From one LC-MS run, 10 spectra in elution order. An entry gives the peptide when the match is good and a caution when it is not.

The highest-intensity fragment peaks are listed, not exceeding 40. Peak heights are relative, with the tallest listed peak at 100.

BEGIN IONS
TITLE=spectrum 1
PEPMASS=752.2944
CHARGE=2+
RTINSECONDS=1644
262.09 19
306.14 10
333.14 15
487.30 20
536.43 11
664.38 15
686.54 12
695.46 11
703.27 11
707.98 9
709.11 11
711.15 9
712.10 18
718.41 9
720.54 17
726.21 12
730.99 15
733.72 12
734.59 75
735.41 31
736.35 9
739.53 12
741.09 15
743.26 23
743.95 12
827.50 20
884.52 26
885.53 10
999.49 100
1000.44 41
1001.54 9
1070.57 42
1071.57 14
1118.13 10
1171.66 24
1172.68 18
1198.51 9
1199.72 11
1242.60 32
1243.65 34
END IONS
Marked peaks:
y(2) +MR 306.14
y(4) +DD 536.43
y(5) +Q 664.38
y(6) +Y 827.50
y(7) +G 884.52
y(8) +N(deam) 999.49
y(9) +A 1070.57
y(10) +T 1171.66
y(11) +A 1242.60
y(12)++ +M(ox) 695.46
b(2) +NM(ox) 262.09
b(3) +A 333.14
b(11) 1198.51
y(12)-H2O++ 686.54
b(5)-H2O 487.30
prec-H2O++ 743.26
y(7) isotope 885.53
y(8) isotope 1000.44
y(9) isotope 1071.57
y(10) isotope 1172.68
Peptide candidates:
1. NM(ox)ATAN(deam)GYQDDMR - 0.98

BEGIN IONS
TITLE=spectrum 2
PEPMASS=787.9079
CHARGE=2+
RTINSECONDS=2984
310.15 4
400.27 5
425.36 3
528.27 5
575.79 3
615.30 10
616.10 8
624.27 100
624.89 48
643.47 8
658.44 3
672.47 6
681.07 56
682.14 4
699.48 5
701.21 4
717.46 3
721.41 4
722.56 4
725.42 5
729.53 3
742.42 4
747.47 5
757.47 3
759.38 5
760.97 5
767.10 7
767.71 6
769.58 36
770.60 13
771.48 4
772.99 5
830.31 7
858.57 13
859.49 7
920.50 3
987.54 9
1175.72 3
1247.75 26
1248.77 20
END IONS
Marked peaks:
y(4) 400.27
y(5) +Q 528.27
y(6) +N(deam) 643.47
y(8) +SQ 858.57
y(9) +E 987.54
y(10)++ +Y 575.79
y(11) +P 1247.75
y(11)++ 624.27
y(12)++ +L 681.07
b(4) 425.36
b(6) +YE 717.46
b(10) 1175.72
y(11)-H2O++ 615.30
b(3)-H2O 310.15
b(6)-H2O 699.48
y(8) isotope 859.49
y(11) isotope 1248.77
Peptide candidates:
1. ITLPYESQN(deam)QGPVK - 0.80
2. ITLPYESQNQ(deam)GPVK - 0.10
3. ITLPYESQ(deam)NQGPVK - 0.05
The fragments leave the site open.

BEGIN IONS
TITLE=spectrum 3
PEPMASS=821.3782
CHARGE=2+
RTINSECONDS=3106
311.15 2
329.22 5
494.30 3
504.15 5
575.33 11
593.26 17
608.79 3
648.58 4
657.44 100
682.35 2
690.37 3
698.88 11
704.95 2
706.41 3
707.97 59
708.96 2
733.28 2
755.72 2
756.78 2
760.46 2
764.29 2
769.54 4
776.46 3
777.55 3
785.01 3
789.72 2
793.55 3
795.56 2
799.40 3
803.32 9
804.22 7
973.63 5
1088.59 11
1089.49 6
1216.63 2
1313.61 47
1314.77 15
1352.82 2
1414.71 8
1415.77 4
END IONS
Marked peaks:
y(4) 494.30
y(6) +TS 682.35
y(9) +GSF 973.63
y(10) +N(deam) 1088.59
y(11) +Q 1216.63
y(11)++ 608.79
y(12) +P 1313.61
y(12)++ 657.44
y(13) +T 1414.71
y(13)++ 707.97
b(3) +NIT 329.22
b(13) 1352.82
y(13)-H2O++ 698.88
b(3)-H2O 311.15
y(10) isotope 1089.49
y(12) isotope 1314.77
y(13) isotope 1415.77
Peptide candidates:
1. NITPQN(deam)GSFTSGFDR - 0.98

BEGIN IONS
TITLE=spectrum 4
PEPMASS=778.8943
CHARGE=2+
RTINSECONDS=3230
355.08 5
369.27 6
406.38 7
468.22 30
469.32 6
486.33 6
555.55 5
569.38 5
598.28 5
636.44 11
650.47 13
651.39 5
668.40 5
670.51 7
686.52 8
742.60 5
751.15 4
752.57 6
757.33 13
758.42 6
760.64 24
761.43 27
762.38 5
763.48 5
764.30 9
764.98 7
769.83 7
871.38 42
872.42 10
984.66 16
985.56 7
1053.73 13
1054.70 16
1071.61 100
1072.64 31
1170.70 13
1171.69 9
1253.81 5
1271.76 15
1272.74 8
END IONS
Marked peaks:
y(4) 406.38
y(5) +Y 569.38
y(6) +T 670.51
y(7) +S 757.33
y(8) +N 871.38
y(9) +L 984.66
y(10) +S 1071.61
y(11) +V 1170.70
y(12) +T 1271.76
y(12)++ 636.44
b(5) 486.33
b(7) +SL 686.52
y(10)-H2O 1053.73
y(10)-NH3 1054.70
y(12)-H2O 1253.81
b(4)-H2O 369.27
b(5)-H2O 468.22
b(6)-H2O 555.55
b(7)-H2O 668.40
y(7) isotope 758.42
y(8) isotope 872.42
y(9) isotope 985.56
y(10) isotope 1072.64
y(11) isotope 1171.69
y(12) isotope 1272.74
Peptide candidates:
1. N(deam)GITVSLNSTYTGTK - 0.90

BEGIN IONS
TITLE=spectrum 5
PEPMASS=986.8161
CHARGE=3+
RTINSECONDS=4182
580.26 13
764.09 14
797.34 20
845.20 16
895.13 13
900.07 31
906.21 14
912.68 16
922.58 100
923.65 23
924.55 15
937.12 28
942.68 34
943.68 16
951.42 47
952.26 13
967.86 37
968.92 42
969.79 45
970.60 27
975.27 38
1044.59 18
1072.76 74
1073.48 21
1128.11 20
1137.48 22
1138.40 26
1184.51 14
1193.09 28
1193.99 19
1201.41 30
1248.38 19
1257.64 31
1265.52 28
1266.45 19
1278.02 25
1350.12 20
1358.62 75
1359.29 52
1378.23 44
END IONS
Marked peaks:
y(8) 951.42
y(19)++ 1072.76
y(20)++ +E 1137.48
y(21)++ +Q 1201.41
y(22)++ +Q 1265.52
y(23)++ +W 1358.62
y(20)-H2O++ 1128.11
b(6)-NH3 797.34
y(8) isotope 952.26
Peptide candidates:
1. NQWQQEGFDYAVTLPTKTDVVENFK selected as M+1 - 0.85

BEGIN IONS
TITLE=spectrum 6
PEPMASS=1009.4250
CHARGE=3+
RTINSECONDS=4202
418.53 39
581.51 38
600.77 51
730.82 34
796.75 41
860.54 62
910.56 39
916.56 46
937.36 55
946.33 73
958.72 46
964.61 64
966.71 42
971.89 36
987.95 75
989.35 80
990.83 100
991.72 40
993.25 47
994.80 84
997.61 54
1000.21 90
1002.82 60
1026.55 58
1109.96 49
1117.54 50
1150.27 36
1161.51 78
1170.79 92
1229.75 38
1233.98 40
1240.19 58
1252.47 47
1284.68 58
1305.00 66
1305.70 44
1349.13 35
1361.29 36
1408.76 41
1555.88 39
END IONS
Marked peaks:
y(18)++ 946.33
b(26)++ 1305.00
Peptide candidates:
1. SGGEGADLPTSYDGEDTFSEEGMFGASGVR selected as M+1 - 0.30

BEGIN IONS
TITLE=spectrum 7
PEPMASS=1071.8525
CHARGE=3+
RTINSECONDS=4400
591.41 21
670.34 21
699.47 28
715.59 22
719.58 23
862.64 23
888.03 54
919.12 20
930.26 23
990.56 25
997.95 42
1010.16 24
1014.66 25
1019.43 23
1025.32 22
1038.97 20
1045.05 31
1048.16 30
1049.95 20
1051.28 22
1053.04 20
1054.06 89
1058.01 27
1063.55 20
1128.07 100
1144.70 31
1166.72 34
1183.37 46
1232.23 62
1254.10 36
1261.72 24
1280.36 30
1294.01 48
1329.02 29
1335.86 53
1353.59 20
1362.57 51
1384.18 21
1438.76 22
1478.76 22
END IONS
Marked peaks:
y(18)++ 888.03
b(13) 1438.76
b(19)++ 1025.32
b(23)++ 1232.23
Peptide candidates:
1. DLTLTINTSNSYDPSINEANAEVSTASGLSK selected as M+1 - 0.25
2. DLTLTINTSNSYDPSIN(deam)EANAEVSTASGLSK - 0.15
3. DLTLTINTSNSYDPSINEAN(deam)AEVSTASGLSK - 0.15

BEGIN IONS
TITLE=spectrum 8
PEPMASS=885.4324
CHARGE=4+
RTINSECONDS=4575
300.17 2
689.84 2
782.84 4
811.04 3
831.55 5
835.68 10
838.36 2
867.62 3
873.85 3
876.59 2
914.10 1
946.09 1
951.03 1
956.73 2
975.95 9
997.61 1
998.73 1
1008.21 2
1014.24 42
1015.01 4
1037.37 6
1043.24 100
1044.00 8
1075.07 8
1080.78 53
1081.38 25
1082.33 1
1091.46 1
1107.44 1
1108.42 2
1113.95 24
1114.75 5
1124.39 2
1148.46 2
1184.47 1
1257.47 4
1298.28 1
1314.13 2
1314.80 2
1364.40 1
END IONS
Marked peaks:
y(20)++ 1257.47
y(21)++ +I 1314.13
y(21)+++ 876.59
y(24)+++ +GQI 975.95
y(26)+++ +SN 1043.24
y(28)+++ +VI 1113.95
b(20)++ 1081.38
y(25)+++ or b(19)-H2O++ 1014.24
Peptide candidates:
1. SLVISNGQIIFANDAEEEN(deam)DYRWDKDNLLR - 0.60
2. SLVISNGQIIFAN(deam)DAEEENDYRWDKDNLLR - 0.20
3. SLVISNGQIIFANDAEEENDYRWDKDN(deam)LLR - 0.10
The fragments leave the site open.

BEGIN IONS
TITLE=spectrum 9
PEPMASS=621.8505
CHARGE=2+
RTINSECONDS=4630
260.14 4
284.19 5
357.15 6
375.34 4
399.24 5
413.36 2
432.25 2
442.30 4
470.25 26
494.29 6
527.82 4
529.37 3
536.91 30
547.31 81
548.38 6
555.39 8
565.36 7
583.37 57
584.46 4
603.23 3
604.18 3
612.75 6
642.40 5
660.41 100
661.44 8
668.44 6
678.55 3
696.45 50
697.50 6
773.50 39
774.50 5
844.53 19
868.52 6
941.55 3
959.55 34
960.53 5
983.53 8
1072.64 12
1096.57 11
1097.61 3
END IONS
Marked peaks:
y(2) +IK 260.14
y(3) +D 375.34
y(4) +G 432.25
y(5) +N(deam) 547.31
y(6) +L 660.41
y(7) +I 773.50
y(8) +A 844.53
y(9) +D 959.55
y(10) +I 1072.64
y(10)++ 536.91
b(3) +GII 284.19
b(4) +D 399.24
b(5) +A 470.25
b(6) +I 583.37
b(7) +L 696.45
b(9) +N(deam)G 868.52
b(10) +D 983.53
b(11) +I 1096.57
y(5)-H2O 529.37
y(6)-H2O 642.40
y(9)-H2O 941.55
b(6)-H2O 565.36
b(7)-H2O 678.55
a(5) 442.30
a(6) 555.39
a(7) 668.44
y(5) isotope 548.38
b(6) isotope 584.46
y(6) isotope 661.44
b(7) isotope 697.50
y(7) isotope 774.50
y(9) isotope 960.53
b(11) isotope 1097.61
Peptide candidates:
1. GIIDAILN(deam)GDIK - 0.98

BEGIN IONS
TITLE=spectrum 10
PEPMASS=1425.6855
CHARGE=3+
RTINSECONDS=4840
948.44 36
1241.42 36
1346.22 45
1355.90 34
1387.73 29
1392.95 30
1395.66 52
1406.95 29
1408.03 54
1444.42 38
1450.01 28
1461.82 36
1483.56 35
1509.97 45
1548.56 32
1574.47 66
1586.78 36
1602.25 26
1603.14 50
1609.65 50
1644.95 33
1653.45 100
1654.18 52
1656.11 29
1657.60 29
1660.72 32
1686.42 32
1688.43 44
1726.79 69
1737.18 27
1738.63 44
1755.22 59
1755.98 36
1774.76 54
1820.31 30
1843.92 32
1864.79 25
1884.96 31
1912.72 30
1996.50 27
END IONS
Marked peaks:
y(12) 1392.95
y(23)++ 1346.22
y(24)++ +V 1395.66
y(26)++ +LD 1509.97
y(27)++ +E 1574.47
y(28)++ +G 1603.14
y(29)++ +T 1653.45
y(30)++ +F 1726.79
y(31)++ +G 1755.22
y(32)++ +E 1820.31
y(34)++ +GE 1912.72
b(28)++ 1548.56
Peptide candidates:
1. ISSYGEEGFTGELDVTVEFTFTDN(deam)NELVIEYLATTNKK - 0.35
2. ISSYGEEGFTGELDVTVEFTFTDNN(deam)ELVIEYLATTNKK - 0.30
3. ISSYGEEGFTGELDVTVEFTFTDNNELVIEYLATTN(deam)KK - 0.15
The fragments leave the site open.

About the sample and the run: Protease: trypsin. Ions fragmented via CID. MS2 resolution: low (0.5 m/z tolerance).